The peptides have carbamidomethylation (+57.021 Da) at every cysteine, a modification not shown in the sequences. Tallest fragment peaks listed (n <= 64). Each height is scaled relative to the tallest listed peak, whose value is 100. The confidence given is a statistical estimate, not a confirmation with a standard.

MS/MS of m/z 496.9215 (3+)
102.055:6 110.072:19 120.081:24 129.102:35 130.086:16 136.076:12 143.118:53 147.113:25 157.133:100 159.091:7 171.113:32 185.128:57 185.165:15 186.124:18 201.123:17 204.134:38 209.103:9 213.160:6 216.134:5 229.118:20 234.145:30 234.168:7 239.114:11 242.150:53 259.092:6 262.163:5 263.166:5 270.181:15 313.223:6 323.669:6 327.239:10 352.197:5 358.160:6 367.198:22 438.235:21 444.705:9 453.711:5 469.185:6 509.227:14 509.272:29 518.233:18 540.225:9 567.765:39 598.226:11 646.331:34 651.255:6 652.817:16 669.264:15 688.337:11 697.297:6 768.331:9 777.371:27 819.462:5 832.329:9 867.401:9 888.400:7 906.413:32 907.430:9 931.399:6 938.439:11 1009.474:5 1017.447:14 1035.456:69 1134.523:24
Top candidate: LAGLVEEMHAAYGK, confident, 99%
PTMs: none | Monoisotopic mass: 1487.7442 Da | Error: -1.1 ppm | Share of listed intensity explained: 81% | From protein: Phosphatidylcholine-sterol acyltransferase (LCAT, P04180) | Protein positions: 184-197
Labelled peaks:
147.11	y1+
204.13	y2+
367.20	y3+
438.24	y4+
509.27	y5+
646.33	y6+
323.67	y6++
777.37	y7+
906.41	y8+
453.71	y8++
1035.46	y9+
518.23	y9++
1134.52	y10+
567.77	y10++
652.82	y12++
688.34	y13++
185.13	b2+
242.15	b3+
129.10	y1-H2O+
130.09	y1-NH3+
186.12	y2-H2O+
888.40	y8-H2O+
444.71	y8-H2O++
1017.45	y9-H2O+
509.23	y9-H2O++
157.13	a2+
143.12	int GL-CO
171.11	int GL
185.17	int LV-CO
201.12	int VE-CO
209.10	int HA
213.16	int LV
229.12	int VE
259.09	int EE
270.18	int GLV
358.16	int VEE
469.19	int EMHA
102.06	immonium E
110.07	immonium H
136.08	immonium Y

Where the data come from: Taxonomy: Homo sapiens. Conditions of this sample: extract: depleted plasma, basic reversed-phase peptide fraction; fraction: 3. Digestion protease: trypsin. Fragmented by HCD.